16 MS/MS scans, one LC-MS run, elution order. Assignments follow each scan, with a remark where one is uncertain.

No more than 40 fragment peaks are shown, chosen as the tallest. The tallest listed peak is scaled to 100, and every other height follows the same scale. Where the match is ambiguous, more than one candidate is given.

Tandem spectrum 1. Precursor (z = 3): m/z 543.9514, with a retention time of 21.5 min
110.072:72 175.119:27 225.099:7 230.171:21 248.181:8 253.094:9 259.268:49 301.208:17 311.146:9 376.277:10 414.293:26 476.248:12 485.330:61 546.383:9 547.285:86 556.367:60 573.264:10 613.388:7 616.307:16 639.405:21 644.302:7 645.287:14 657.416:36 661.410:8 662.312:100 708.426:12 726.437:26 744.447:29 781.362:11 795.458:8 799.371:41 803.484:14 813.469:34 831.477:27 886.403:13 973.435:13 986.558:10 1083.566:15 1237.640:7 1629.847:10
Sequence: (tmt)-ALAATSSHN(deam)ATAER
Chance of being right: 99%
Alternatives: -
Mass error: +0.2 ppm | Share of listed intensity explained: 85% | Bonds covered: 11 of 13 | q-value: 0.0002
What each peak is: [(110.072, "Imm-H"), (175.119, "y1"), (225.099, "int SH"), (230.171, "tag ion"), (253.094, "int HN(deam)"), (301.208, "b1"), (414.293, "b2"), (476.248, "y4"), (485.330, "b3"), (547.285, "y5"), (556.367, "b4"), (573.264, "y11++"), (639.405, "b5-H2O"), (644.302, "y6-H2O"), (645.287, "y6-NH3"), (657.416, "b5"), (662.312, "y6"), (726.437, "b6-H2O"), (744.447, "b6"), (781.362, "y7-H2O"), (799.371, "y7"), (803.484, "a7"), (813.469, "b7-H2O"), (831.477, "b7"), (886.403, "y8"), (973.435, "y9"), (1083.566, "b9"), (1237.640, "b11-H2O"), (1629.847, "precursor")]

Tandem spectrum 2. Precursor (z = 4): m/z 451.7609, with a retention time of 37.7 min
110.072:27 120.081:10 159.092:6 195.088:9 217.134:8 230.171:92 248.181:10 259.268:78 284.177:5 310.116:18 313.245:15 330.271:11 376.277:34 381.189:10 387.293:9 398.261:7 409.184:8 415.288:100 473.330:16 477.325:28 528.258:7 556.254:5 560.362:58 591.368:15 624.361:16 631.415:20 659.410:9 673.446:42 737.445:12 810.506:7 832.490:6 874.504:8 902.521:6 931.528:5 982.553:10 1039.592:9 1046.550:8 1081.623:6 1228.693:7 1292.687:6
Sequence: (tmt)-KGPFVDGHLM(ox)TK(tmt)
Chance of being right: 75%
Alternatives: K(tmt)GPFVDGHLM(ox)TK(tmt), probability 25%
The doubt is over which residue is modified.
What each peak is (top candidate): [(110.072, "Imm-H"), (120.081, "Imm-F"), (230.171, "tag ion"), (310.116, "int DGH"), (330.271, "a1"), (376.277, "y1"), (387.293, "a2"), (398.261, "b2-NH3"), (409.184, "int VDGH"), (415.288, "b2"), (477.325, "y2"), (560.362, "y3-CH4SO"), (624.361, "y3"), (631.415, "a4"), (659.410, "b4"), (673.446, "y4-CH4SO"), (737.445, "y4"), (810.506, "y5-CH4SO"), (874.504, "y5"), (902.521, "precursor++"), (931.528, "y6"), (982.553, "y7-CH4SO"), (1046.550, "y7"), (1081.623, "y8-CH4SO"), (1228.693, "y9-CH4SO"), (1292.687, "y9")]

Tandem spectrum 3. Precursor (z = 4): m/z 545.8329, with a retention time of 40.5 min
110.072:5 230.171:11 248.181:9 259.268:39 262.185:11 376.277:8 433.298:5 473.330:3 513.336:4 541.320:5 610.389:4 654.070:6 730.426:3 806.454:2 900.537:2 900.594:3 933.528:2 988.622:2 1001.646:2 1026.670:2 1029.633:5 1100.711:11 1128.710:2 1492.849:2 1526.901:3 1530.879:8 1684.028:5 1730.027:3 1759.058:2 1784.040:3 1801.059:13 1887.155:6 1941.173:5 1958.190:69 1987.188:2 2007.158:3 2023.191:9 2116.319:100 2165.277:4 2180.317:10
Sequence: (tmt)-AK(tmt)LEEVM(ox)K(tmt)N(deam)GK(tmt)
Chance of being right: 60%
Alternatives: -
What each peak is: [(230.171, "tag ion"), (376.277, "y1"), (433.298, "y2"), (900.594, "b4"), (988.622, "y5-CH4SO"), (1001.646, "a5"), (1029.633, "b5"), (1100.711, "a6"), (1128.710, "b6"), (1684.028, "b9-CH4SO"), (1730.027, "b9-H2O"), (2180.317, "precursor")]

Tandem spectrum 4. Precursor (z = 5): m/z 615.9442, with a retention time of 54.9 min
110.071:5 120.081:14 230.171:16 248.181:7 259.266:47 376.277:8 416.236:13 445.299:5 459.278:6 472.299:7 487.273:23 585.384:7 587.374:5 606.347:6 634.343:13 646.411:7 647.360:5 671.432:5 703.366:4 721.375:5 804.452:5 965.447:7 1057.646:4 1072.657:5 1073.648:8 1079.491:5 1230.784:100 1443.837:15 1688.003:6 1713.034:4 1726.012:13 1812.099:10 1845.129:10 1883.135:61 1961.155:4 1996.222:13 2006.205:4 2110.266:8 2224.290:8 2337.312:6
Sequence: (tmt)-GEAFSEDNIAVLRPGQK(tmt)PQGLHPR as its M+1 isotope
Chance of being right: 90%
Alternatives: -
Share of listed intensity explained: 48% | Bonds covered: 11 of 23 | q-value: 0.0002
What each peak is: [(110.071, "Imm-H"), (120.081, "Imm-F"), (230.171, "tag ion"), (416.236, "b2"), (459.278, "a3"), (487.273, "b3"), (606.347, "a4"), (634.343, "b4"), (703.366, "b5-H2O"), (721.375, "b5"), (804.452, "y7"), (965.447, "b7"), (1079.491, "b8"), (1443.837, "y11"), (1713.034, "y13"), (1812.099, "y14"), (1883.135, "y15"), (1996.222, "y16"), (2110.266, "y17"), (2337.312, "y19-NH3")]

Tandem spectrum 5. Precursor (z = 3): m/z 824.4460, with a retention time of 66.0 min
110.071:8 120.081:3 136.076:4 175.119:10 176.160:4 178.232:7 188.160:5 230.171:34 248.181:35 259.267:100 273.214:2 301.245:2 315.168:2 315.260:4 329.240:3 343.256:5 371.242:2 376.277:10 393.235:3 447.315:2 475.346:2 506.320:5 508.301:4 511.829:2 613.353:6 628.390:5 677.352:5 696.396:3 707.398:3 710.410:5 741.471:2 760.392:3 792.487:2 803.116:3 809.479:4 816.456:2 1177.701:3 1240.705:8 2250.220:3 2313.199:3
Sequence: (tmt)-LYFGVIEN(deam)M(ox)YK(tmt)EHPVR as its M+1 isotope
Chance of being right: 70%
Alternatives: (tmt)-LYFGVIENM(ox)YK(tmt)EHPVR as its M+2 isotope, probability 15%
A deamidated peptide is hard to tell from a heavier isotope of the unmodified one.
What each peak is (top candidate): [(110.071, "Imm-H"), (120.081, "Imm-F"), (136.076, "Imm-Y"), (175.119, "y1"), (230.171, "tag ion"), (315.260, "a1"), (343.256, "b1"), (371.242, "y3"), (506.320, "b2"), (508.301, "y4"), (710.410, "b4"), (809.479, "b5"), (1240.705, "y8-CH4SO")]

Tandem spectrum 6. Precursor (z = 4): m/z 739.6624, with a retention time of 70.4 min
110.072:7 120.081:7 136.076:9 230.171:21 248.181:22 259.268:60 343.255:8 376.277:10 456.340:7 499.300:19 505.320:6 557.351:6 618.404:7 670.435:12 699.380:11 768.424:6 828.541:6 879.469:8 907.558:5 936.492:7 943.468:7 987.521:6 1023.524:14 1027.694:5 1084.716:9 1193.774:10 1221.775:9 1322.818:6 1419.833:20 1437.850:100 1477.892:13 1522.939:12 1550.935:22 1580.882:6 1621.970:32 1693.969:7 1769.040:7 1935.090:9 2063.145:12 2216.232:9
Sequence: (tmt)-LLVDK(tmt)GHTDIAFVSGPM(ox)AEPINR as its M+1 isotope
Chance of being right: 98%
Alternatives: -
Share of listed intensity explained: 64% | Bonds covered: 14 of 22 | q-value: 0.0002
What each peak is: [(110.072, "Imm-H"), (120.081, "Imm-F"), (230.171, "tag ion"), (343.255, "b1"), (456.340, "b2"), (499.300, "y4"), (670.435, "b4"), (699.380, "y6"), (879.469, "y8-CH4SO"), (936.492, "y9-CH4SO"), (943.468, "y8"), (1023.524, "y10-CH4SO"), (1027.694, "b5"), (1084.716, "b6"), (1193.774, "a7"), (1221.775, "b7"), (1322.818, "b8"), (1419.833, "b9-H2O"), (1437.850, "b9"), (1522.939, "a10"), (1550.935, "b10"), (1621.970, "b11"), (1769.040, "b12")]

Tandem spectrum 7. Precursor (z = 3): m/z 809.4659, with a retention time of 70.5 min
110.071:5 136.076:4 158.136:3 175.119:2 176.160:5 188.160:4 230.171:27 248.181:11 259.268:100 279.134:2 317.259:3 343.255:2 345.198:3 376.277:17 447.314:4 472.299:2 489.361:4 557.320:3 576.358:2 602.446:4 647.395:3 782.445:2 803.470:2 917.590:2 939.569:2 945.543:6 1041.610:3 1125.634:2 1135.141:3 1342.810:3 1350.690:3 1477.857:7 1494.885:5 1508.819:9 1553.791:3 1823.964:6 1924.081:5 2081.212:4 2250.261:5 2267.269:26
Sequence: (tmt)-DTGNK(tmt)PVSLDSVELIK(tmt), carrying an aluminium ion in place of three protons (+23.958 Da) at an undetermined site
Chance of being right: 40%
Alternatives: -
What each peak is: [(230.171, "tag ion"), (345.198, "b1"), (376.277, "y1"), (489.361, "y2"), (602.446, "y3"), (917.590, "y6")]

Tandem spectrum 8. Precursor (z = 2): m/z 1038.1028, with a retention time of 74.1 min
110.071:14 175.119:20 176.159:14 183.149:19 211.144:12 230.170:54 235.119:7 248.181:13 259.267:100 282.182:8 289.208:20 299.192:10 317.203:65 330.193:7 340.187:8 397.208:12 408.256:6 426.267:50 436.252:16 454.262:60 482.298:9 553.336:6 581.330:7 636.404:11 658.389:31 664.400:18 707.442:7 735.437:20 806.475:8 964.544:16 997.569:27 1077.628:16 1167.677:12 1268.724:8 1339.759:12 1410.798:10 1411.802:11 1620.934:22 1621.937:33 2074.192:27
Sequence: (tmt)-SHPLAATGLPLEGIALER as its M+1 isotope
Chance of being right: 99%
Alternatives: -
Share of listed intensity explained: 80% | Bonds covered: 10 of 17 | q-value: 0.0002
What each peak is: [(110.071, "Imm-H"), (175.119, "y1"), (183.149, "int PL-CO"), (211.144, "int PL"), (230.170, "tag ion"), (235.119, "int HP"), (282.182, "int PLA"), (289.208, "a1"), (317.203, "b1"), (340.187, "int PLE"), (397.208, "int PLEG"), (426.267, "a2"), (436.252, "b2-H2O"), (454.262, "b2"), (581.330, "int PLEGIA"), (636.404, "a4"), (658.389, "y6"), (664.400, "b4"), (707.442, "a5"), (735.437, "b5"), (806.475, "b6"), (964.544, "b8"), (997.569, "y9"), (1077.628, "b9"), (1167.677, "y11"), (1268.724, "y12"), (1339.759, "y13"), (1410.798, "y14"), (1411.802, "y14 M+1"), (1620.934, "y16"), (1621.937, "y16 M+1"), (2074.192, "precursor")]

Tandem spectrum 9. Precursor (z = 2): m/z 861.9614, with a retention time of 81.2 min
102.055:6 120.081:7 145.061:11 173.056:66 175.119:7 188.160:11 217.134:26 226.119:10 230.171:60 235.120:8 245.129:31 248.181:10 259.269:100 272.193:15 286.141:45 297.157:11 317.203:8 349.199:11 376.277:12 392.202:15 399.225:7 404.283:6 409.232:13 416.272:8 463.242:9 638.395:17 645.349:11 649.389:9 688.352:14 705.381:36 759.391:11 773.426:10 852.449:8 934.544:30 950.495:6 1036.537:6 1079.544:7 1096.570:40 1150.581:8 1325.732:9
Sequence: (tmt)-SVLEN(deam)WDSWK(tmt)
Chance of being right: 50%
Alternatives: -
What each peak is: [(102.055, "Imm-E"), (230.171, "tag ion"), (317.203, "b1"), (376.277, "y1"), (416.272, "b2"), (649.389, "y3"), (773.426, "b5"), (950.495, "y5")]

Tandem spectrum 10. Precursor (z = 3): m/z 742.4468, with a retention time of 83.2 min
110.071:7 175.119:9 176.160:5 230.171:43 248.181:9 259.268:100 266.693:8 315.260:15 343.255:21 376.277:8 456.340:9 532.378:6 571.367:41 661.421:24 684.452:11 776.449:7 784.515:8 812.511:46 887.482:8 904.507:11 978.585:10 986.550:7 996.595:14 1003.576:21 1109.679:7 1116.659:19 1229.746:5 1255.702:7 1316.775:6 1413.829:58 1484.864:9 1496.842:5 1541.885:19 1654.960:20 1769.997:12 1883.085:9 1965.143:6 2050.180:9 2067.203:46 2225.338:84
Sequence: (tmt)-LLDLGAPSIIVQN(deam)EK(tmt)R
Chance of being right: 99%
Alternatives: -
Mass error: -0.5 ppm | Share of listed intensity explained: 74% | Bonds covered: 15 of 15 | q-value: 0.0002
What each peak is: [(175.119, "y1"), (230.171, "tag ion"), (266.693, "y2++"), (315.260, "a1"), (343.255, "b1"), (456.340, "b2"), (532.378, "y2"), (571.367, "b3"), (661.421, "y3"), (684.452, "b4"), (776.449, "y4"), (784.515, "a6"), (812.511, "b6"), (887.482, "y5-NH3"), (904.507, "y5"), (978.585, "b8-H2O"), (986.550, "y6-NH3"), (996.595, "b8"), (1003.576, "y6"), (1109.679, "b9"), (1116.659, "y7"), (1229.746, "y8"), (1316.775, "y9"), (1413.829, "y10"), (1484.864, "y11"), (1541.885, "y12"), (1654.960, "y13"), (1769.997, "y14"), (1883.085, "y15"), (2225.338, "precursor")]

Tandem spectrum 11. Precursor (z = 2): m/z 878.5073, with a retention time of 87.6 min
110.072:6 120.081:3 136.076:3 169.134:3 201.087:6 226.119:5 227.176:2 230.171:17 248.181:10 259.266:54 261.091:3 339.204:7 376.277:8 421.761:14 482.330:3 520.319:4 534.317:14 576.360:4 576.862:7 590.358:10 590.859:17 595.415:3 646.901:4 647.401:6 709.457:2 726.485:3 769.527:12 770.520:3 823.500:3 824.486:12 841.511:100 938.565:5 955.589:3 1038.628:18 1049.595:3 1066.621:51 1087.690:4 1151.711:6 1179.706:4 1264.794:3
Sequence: (tmt)-RLLNDPQLILMEA as its M+1 isotope
Chance of being right: 99%
Alternatives: -
Share of listed intensity explained: 65% | Bonds covered: 6 of 12 | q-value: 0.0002
What each peak is: [(201.087, "y2-H2O"), (226.119, "int PQ"), (227.176, "int LL"), (230.171, "tag ion"), (261.091, "int ME"), (339.204, "int PQL"), (482.330, "b2-NH3"), (590.358, "b8++"), (590.859, "b8++ M+1"), (595.415, "b3-NH3"), (646.901, "b9++"), (647.401, "b9++ M+1"), (709.457, "b4-NH3"), (726.485, "b4"), (823.500, "b5-H2O"), (824.486, "b5-NH3"), (841.511, "b5"), (938.565, "b6"), (1038.628, "a7"), (1049.595, "b7-NH3"), (1066.621, "b7"), (1151.711, "a8"), (1179.706, "b8")]

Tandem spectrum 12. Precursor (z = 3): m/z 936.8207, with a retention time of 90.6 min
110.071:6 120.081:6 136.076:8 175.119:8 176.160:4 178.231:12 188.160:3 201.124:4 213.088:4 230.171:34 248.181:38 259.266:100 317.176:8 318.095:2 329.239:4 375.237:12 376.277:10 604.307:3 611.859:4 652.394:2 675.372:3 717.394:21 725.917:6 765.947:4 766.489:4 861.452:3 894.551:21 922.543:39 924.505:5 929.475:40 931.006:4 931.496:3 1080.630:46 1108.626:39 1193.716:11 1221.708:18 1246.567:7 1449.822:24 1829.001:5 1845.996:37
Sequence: (tmt)-ARATYQWLIDISDDPDLNDSLR as its M+2 isotope
Chance of being right: 80%
Alternatives: -
What each peak is: [(136.076, "Imm-Y"), (175.119, "y1"), (230.171, "tag ion"), (375.237, "y3"), (604.307, "y5"), (717.394, "y6"), (929.475, "y8"), (1246.567, "y11")]

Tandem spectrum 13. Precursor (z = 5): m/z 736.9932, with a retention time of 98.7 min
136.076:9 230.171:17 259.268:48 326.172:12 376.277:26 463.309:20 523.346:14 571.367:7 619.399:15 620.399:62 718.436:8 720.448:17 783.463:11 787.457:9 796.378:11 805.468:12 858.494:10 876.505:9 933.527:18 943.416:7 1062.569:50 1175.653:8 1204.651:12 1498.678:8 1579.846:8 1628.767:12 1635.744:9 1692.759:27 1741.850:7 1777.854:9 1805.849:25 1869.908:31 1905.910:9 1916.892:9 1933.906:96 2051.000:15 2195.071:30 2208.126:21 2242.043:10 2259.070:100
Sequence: (tmt)-GNEEHM(ox)AQINEHGIQPIDLVVVNLYPFK(tmt) as its M+2 isotope
Chance of being right: 80%
Alternatives: (tmt)-GNEEHM(ox)AQINEHGIQPIDLVVVN(deam)LYPFK(tmt) as its M+1 isotope, probability 5%
A deamidated peptide is hard to tell from a heavier isotope of the unmodified one.
What each peak is (top candidate): [(136.076, "Imm-Y"), (230.171, "tag ion"), (326.172, "int PID"), (376.277, "y1"), (523.346, "y2"), (620.399, "y3"), (783.463, "y4"), (796.378, "b5"), (943.416, "b6"), (1498.678, "b11"), (1628.767, "b13-CH4SO"), (1635.744, "b12"), (1692.759, "b13"), (1741.850, "b14-CH4SO"), (1777.854, "a14"), (1805.849, "b14"), (1869.908, "b15-CH4SO"), (1905.910, "a15"), (1916.892, "b15-NH3"), (1933.906, "b15"), (2195.071, "b18-CH4SO"), (2242.043, "b18-NH3"), (2259.070, "b18")]

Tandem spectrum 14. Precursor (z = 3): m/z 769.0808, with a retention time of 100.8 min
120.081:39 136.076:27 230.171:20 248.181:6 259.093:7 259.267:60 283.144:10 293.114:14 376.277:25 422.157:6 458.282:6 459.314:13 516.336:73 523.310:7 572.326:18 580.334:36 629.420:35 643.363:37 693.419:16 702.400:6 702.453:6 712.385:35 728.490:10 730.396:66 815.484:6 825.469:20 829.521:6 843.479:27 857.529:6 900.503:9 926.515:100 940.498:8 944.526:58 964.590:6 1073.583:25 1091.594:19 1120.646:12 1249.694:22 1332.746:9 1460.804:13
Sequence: (tmt)-DINASITFYEEVLGM(ox)K(tmt) as its M+1 isotope
Chance of being right: 99%
Alternatives: -
Share of listed intensity explained: 82% | Bonds covered: 11 of 15 | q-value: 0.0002
What each peak is: [(120.081, "Imm-F"), (136.076, "Imm-Y"), (230.171, "tag ion"), (259.093, "int EE"), (293.114, "int YE"), (376.277, "y1"), (422.157, "int YEE"), (458.282, "b2"), (459.314, "y2-CH4SO"), (516.336, "y3-CH4SO"), (523.310, "y2"), (572.326, "b3"), (580.334, "y3"), (629.420, "y4-CH4SO"), (643.363, "b4"), (693.419, "y4"), (702.400, "a5"), (712.385, "b5-H2O"), (728.490, "y5-CH4SO"), (730.396, "b5"), (815.484, "a6"), (825.469, "b6-H2O"), (843.479, "b6"), (857.529, "y6-CH4SO"), (926.515, "b7-H2O"), (944.526, "b7"), (1073.583, "b8-H2O"), (1091.594, "b8")]

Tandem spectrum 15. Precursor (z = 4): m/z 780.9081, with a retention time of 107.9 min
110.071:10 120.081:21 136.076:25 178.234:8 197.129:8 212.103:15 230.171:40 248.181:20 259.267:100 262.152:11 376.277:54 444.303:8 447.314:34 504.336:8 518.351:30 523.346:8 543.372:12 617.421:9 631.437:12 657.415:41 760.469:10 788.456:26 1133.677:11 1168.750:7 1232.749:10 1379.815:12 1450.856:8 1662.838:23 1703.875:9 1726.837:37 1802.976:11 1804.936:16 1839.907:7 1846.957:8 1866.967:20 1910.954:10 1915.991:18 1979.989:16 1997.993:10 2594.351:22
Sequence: (tmt)-TLVNMPGNM(ox)LTATDLASYAEELAAK(tmt) with a sodium ion in place of a proton (+21.982 Da) (unlocalised)
Chance of being right: 80%
Alternatives: (tmt)-TLVNMP(ox)GNMLTATDLASYAEELAAK(tmt) + a sodium ion in place of a proton (+21.982 Da) (site open), probability 10%
The doubt is over which residue is modified.
What each peak is (top candidate): [(136.076, "Imm-Y"), (230.171, "tag ion"), (376.277, "y1"), (444.303, "b2"), (447.314, "y2"), (518.351, "y3"), (543.372, "b3"), (631.437, "y4"), (657.415, "b4"), (788.456, "b5"), (1662.838, "b14-CH4SO"), (1703.875, "y14"), (1726.837, "b14"), (1839.907, "b15"), (1846.957, "b16-CH4SO"), (1910.954, "b16"), (1979.989, "b17-H2O"), (1997.993, "b17")]

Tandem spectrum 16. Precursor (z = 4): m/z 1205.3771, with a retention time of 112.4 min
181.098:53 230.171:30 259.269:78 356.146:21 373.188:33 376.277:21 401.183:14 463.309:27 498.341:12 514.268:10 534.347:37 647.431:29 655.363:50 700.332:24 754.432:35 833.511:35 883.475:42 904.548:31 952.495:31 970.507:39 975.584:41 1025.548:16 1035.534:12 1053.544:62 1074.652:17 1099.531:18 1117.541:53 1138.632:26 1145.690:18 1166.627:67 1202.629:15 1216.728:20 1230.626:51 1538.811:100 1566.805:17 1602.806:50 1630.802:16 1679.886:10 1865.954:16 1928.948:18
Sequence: (tmt)-K(tmt)SPNLC(cam)HQDYGTGNTLLGENEQIWVIDLDTVSFDLPIR as its M+2 isotope
Chance of being right: 50%
Alternatives: -
What each peak is: [(230.171, "tag ion"), (498.341, "y4"), (1538.811, "b9"), (1630.802, "y29-H2O++")]

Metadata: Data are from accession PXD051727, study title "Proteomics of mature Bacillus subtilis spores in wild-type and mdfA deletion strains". The sample was prepared from Bacillus subtilis PY79. Spores lysed in 8 M urea, reduced with TCEP, alkylated with chloroacetamide, digested with LysC and trypsin, C18 desalted, TMT10plex labelled, high-pH reversed-phase fractionated into 8 fractions; nano-UPLC C18 with Orbitrap Fusion Lumos HCD data-dependent acquisition. The sample: strain: PY79; material: mature spores; extract: high pH reversed-phase peptide fraction; fraction: 5. The digesting enzyme was trypsin.